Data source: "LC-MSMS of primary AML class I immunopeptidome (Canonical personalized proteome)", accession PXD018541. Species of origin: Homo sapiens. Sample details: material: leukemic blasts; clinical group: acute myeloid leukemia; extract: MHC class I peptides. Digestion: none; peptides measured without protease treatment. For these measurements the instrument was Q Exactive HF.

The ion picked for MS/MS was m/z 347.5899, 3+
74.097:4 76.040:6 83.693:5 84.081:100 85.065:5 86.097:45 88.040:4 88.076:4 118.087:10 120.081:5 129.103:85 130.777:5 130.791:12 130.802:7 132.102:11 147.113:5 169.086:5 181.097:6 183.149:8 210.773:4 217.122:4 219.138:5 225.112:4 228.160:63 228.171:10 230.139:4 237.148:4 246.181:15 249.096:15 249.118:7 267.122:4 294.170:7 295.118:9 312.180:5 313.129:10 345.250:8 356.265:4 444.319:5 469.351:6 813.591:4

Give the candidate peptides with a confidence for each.
* KVKKLVVKV | confident

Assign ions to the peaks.
84.081: imm(K-NH3); 86.097: imm(L/I); 246.181: y2; 228.171: b2; 118.087: y1; 345.250: y3; 444.319: y4; 356.265: b3; 813.591: y7

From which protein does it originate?
Amyloid beta A4 precursor protein-binding family B member 1-interacting protein (APBB1IP, Q7Z5R6), residues 174 to 182.